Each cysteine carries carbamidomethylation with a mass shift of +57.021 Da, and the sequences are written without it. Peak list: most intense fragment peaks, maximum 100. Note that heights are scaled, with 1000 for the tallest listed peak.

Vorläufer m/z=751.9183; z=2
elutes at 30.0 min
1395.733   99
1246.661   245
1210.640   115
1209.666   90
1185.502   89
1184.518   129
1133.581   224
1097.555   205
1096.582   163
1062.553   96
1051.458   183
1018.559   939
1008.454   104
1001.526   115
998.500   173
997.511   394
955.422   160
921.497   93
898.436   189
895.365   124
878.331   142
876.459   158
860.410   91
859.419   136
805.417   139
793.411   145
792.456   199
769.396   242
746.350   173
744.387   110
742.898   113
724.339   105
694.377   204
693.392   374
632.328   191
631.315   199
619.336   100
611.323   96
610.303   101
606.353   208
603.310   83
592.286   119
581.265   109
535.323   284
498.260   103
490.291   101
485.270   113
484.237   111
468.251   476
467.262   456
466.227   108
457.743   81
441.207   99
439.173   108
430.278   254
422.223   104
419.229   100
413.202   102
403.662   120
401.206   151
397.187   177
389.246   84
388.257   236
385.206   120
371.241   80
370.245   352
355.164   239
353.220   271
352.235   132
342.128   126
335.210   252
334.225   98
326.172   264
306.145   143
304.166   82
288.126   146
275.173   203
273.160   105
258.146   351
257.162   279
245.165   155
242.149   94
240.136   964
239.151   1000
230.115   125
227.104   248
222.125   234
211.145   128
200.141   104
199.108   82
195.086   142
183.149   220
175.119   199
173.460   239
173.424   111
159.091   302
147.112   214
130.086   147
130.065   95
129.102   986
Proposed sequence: QKIDPEVSAFLQK (high)
Formula: C68H111N17O21 | Calculated monoisotopic mass: 1501.8140 Da | Intensity explained: 54% | Cleavages seen: 11 of 12 | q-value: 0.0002 | Protein's organism: Mus musculus | Neutral mass: 1501.822 Da | Order not fixed by the main ion series: Q1-K2
Ion assignments: b2-H2O at 239.151 | y1-H2O at 129.102 | b2-NH3 at 240.136 | y9 at 1018.559 | b4-NH3 at 468.251 | b4-H2O at 467.262 | y6 at 693.392 | b3 at 370.245 | y2-NH3 at 258.146 | y4 at 535.323 | b2 at 257.162 | b3-NH3 at 353.220 | internal IDP at 326.172 | internal PE at 227.104 | y11 at 1246.661 | y3 at 388.257 | y10 at 1133.581 | y1 at 147.112 | y5 at 606.353 | b10-H2O at 1097.555 | y2 at 275.173 | y7 at 792.456 | y1-NH3 at 130.086 | b7-NH3 at 793.411 | internal SAF at 306.145 | b3-H2O at 352.235 | internal DPE at 342.128 | b11-H2O at 1210.640 | y9-NH3 at 1001.526 | b4 at 485.270 | parent-H2O²⁺ at 742.898 | internal PEVSA at 484.237 | internal PEVS at 413.202 | internal SAFL at 419.229 | internal LQ at 242.149 | y8 at 921.497 | internal PE-CO at 199.108

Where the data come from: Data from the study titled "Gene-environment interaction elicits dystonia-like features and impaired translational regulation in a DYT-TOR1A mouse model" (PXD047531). The sample was sourced from Mus musculus. For digestion, trypsin was used. MS2 spectra: HCD, acquired on Orbitrap Fusion.